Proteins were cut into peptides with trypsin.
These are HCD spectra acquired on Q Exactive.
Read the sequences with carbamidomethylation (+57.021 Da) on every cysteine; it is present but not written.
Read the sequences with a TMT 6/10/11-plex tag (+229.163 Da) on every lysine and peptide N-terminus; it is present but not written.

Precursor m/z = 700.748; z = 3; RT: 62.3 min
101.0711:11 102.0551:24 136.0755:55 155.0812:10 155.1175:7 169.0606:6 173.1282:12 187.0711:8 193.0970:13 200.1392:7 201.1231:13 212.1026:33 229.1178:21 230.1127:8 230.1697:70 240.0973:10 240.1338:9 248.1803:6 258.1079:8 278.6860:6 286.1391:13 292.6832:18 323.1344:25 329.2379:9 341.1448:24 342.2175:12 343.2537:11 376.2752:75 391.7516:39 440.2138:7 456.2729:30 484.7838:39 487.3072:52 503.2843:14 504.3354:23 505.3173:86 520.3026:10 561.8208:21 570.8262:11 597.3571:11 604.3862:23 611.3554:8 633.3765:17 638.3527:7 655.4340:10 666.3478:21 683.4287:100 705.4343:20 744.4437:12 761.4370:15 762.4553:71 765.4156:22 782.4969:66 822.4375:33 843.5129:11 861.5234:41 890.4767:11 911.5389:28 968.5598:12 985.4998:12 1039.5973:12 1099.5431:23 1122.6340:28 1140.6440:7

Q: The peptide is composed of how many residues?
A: 17 residues long.

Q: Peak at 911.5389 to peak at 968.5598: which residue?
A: The peaks are 57.0209 apart, matching glycine (G) with residue mass 57.0215.

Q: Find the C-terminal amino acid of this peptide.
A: The residue is lysine (K).

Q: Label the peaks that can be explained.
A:
  376.2752 y1 +K
  505.3173 y2 +E
  604.3862 y3 +V
  705.4343 y4 +T
  762.4553 y5 +G
  861.5234 y6 +V
  329.2379 b1 +V
  487.3072 b3 +GT
  683.4287 b5 +PV
  782.4969 b6 +V
  911.5389 b7 +E
  968.5598 b8 +G
  1039.5973 b9 +A
  1140.6440 b10 +T
  744.4437 y5-H2O
  843.5129 y6-H2O
  1122.6340 b10-H2O
  655.4340 a5
  169.0606 internal EG-H2O
  173.1282 internal TV-CO
  187.0711 internal EG
  201.1231 internal TV
  212.1026 internal GAT-H2O
  229.1178 internal VE
  230.1127 internal GAT
  240.0973 internal EGA-H2O
  258.1079 internal EGA
  286.1391 internal VEG
  102.0551 imm E
  230.1697 cleaved tag

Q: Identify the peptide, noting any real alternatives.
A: VGTPVVEGATVVGTVEK, 99%
Apparently also in the isolation window: LCYVGYNIEQEQK (3+), giving b2 503.2843, y2 504.3354, y3 633.3765, b3 666.3478, y4 761.4370, b4 765.4156, b5 822.4375, y5 890.4767, b6 985.4998, b7 1099.5431